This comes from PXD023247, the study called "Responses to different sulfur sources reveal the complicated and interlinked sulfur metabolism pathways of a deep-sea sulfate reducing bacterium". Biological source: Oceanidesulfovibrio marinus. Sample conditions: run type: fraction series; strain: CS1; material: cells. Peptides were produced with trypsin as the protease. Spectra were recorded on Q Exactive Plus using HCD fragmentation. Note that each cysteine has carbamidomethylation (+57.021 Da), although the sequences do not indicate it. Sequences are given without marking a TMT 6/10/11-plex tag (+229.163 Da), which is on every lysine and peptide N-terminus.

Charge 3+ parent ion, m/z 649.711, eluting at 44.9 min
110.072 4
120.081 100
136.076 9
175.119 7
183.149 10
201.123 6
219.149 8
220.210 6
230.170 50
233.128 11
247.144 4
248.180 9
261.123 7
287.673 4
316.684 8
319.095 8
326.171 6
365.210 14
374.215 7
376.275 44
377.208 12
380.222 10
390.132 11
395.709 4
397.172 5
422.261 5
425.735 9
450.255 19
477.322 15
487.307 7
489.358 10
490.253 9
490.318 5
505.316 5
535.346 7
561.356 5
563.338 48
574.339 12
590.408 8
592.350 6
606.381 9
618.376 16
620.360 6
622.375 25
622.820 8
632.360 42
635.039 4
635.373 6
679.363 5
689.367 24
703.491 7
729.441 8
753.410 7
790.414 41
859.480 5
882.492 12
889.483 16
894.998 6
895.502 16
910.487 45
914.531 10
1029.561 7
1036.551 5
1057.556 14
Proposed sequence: MELRPGAMELLTK - high, 90%
Mods: only the fixed ones
Calculated mass: 1946.1099 Da
Intensity explained: 21%
Backbone bonds with an ion: 6 of 12
Measured neutral mass: 1946.111 Da
Assigned peaks: 230.170: whole tag | 376.275: y1 | 380.222: b4++ | 477.322: y2 | 490.253: b2 | 590.408: y3 | 622.820: b9++ | 679.363: b10++ | 703.491: y4 | 729.441: y11++ | 895.502: b6-H2O